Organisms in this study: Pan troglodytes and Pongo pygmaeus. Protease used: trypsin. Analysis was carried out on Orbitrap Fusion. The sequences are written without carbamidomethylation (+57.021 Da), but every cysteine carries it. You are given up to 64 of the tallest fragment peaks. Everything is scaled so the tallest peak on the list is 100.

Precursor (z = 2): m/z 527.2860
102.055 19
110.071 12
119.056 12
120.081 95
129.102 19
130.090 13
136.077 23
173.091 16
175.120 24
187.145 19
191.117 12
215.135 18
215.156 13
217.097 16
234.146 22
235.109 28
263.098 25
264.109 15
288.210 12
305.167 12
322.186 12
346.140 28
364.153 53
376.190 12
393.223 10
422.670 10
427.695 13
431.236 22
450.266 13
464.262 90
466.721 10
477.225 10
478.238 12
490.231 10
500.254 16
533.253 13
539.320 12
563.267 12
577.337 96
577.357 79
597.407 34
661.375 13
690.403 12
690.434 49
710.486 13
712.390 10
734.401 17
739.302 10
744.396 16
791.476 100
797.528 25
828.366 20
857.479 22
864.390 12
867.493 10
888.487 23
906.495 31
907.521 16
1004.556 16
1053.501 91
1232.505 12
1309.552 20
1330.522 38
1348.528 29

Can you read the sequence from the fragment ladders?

The precursor ion at m/z 527.2860 carries charge 2+, so its neutral mass is 1052.557 Da.

y ions: C-terminus first, starting mass water plus a proton (19.018):
y1 175.120: +156.102 = R
y2 322.186: +147.066 = F
y3 393.223: +71.037 = A
y4 464.262: +71.039 = A
y5 577.337: +113.075 = L/I
y6 690.434: +113.097 = L/I
y7 791.476: +101.042 = T
y8 906.495: +115.019 = D
Step from the final y ion to the whole peptide (MH+): 147.07 = F

Beginning at a proton (1.007), read the b ions from the N-terminus:
b2 263.098: +262.091 = a gap (could be D + F, or M + M, in either order)
b3 364.153: +101.055 = T
b4 477.225: +113.072 = L/I

FDTLLAAFR is the matched peptide, and its calculated mass is 1052.565 Da. Note that the steps do not separate L from I.

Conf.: 99%
Peak labels: 120.081 immonium F, 175.120 y1, 235.109 a2, 263.098 b2, 322.186 y2, 346.140 b3-H2O, 364.153 b3, 376.190 y3-NH3, 393.223 y3, 464.262 y4, 477.225 b4, 577.337 y5, 690.434 y6, 791.476 y7, 888.487 y8-H2O, 906.495 y8